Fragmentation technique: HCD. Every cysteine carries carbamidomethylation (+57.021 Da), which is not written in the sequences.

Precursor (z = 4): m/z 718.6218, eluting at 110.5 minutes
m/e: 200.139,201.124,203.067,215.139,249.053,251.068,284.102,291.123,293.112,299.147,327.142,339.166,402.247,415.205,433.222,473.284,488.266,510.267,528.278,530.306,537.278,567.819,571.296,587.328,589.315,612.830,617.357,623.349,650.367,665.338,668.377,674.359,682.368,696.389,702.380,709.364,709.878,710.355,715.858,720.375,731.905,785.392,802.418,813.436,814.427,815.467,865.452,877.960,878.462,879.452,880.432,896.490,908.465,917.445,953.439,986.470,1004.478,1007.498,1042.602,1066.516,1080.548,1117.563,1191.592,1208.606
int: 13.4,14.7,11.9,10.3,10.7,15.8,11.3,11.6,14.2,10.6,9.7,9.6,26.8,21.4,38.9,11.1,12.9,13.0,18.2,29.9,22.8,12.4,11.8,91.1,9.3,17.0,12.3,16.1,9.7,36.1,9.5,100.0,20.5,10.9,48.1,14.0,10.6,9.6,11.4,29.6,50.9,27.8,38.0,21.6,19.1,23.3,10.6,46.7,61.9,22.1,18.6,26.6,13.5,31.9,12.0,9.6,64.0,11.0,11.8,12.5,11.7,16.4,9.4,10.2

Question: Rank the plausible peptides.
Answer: REEIHKDLLVTGAYEISDQSGGAGGLR [99%]

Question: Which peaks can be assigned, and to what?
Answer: 402.247 = y4, 473.284 = y5, 530.306 = y6, 587.328 = y7, 674.359 = y8, 802.418 = y9, 917.445 = y10, 1004.478 = y11, 1117.563 = y12, 528.278 = b4, 665.338 = b5, 908.465 = b7, 567.819 = b9++, 617.357 = b10++, 696.389 = b12++, 731.905 = b13++, 813.436 = b14++, 877.960 = b15++, 785.392 = y9-NH3, 986.470 = y11-H2O, 510.267 = b4-H2O, 1191.592 = b22-NH3++, 201.124 = int VT, 203.067 = int SD, 293.112 = int YE, 878.462 = b15++ iso1

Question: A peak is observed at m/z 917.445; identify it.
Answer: m/z 917.445 is due to y10, that is, the last 10 residues (DQSGGAGGLR), charge 1+.